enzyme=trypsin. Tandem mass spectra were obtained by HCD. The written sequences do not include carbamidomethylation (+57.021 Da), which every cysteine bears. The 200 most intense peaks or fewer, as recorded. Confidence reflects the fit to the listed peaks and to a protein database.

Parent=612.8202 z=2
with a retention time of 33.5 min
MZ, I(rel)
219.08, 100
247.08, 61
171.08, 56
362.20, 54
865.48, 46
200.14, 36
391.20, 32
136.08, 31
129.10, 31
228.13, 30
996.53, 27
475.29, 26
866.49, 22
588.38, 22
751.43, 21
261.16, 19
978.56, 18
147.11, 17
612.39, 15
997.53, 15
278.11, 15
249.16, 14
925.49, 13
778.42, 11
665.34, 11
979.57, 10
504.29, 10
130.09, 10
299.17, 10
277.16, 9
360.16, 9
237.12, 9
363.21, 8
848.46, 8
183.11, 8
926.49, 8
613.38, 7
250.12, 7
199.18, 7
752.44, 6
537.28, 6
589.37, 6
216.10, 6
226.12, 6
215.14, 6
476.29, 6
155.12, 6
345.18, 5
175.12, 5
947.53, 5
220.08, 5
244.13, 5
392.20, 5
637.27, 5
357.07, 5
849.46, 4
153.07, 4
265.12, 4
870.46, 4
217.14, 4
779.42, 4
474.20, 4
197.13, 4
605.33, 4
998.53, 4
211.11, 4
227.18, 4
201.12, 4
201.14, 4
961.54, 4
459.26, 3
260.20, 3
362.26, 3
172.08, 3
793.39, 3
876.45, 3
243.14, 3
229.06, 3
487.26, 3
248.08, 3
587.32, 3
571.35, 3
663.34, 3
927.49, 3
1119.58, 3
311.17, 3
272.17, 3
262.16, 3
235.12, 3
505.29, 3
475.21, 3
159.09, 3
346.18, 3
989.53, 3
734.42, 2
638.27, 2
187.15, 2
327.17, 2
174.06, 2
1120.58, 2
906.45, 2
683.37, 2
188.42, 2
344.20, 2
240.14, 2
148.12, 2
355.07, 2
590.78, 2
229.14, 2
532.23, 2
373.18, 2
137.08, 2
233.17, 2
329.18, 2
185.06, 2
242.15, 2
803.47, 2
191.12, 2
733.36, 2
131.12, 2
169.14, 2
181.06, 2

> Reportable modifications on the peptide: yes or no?
None to report.

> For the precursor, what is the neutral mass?
Subtract 1.00728 from the m/z and multiply the result by 2: 1223.626 Da.

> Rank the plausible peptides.
DMINYLITNK - 99%

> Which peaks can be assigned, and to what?
m/z 129.10: y1-H2O
m/z 130.09: y1-NH3
m/z 136.08: Y immonium
m/z 137.08: Y immonium iso1
m/z 147.11: y1
m/z 148.12: y1 iso1
m/z 187.15: internal IT-CO
m/z 197.13: internal IT-H2O
m/z 199.18: internal LI-CO
m/z 200.14: internal IN-CO
m/z 201.14: internal IN-CO iso1
m/z 215.14: internal IT
m/z 216.10: internal TN
m/z 219.08: a2
m/z 220.08: a2 iso1
m/z 227.18: internal LI
m/z 228.13: internal IN
m/z 229.06: b2-H2O
m/z 229.14: internal IN iso1
m/z 244.13: y2-NH3
m/z 247.08: b2
m/z 248.08: b2 iso1
m/z 249.16: internal YL-CO
m/z 250.12: internal NY-CO
m/z 261.16: y2
m/z 262.16: y2 iso1
m/z 277.16: internal YL
m/z 278.11: internal NY
m/z 311.17: internal ITN-H2O
m/z 329.18: internal ITN
m/z 344.20: y3-H2O
m/z 345.18: y3-NH3
m/z 346.18: y3-NH3 iso1
m/z 360.16: b3
m/z 362.20: y3
m/z 363.21: y3 iso1
m/z 391.20: internal INY
m/z 392.20: internal INY iso1
m/z 474.20: b4
m/z 475.29: y4
m/z 571.35: y5-NH3
m/z 588.38: y5
m/z 637.27: b5
m/z 638.27: b5 iso1
m/z 751.43: y6
m/z 752.44: y6 iso1
m/z 848.46: y7-NH3
m/z 849.46: y7-NH3 iso1
m/z 865.48: y7
m/z 866.49: y7 iso1
m/z 961.54: y8-NH3
m/z 978.56: y8
m/z 979.57: y8 iso1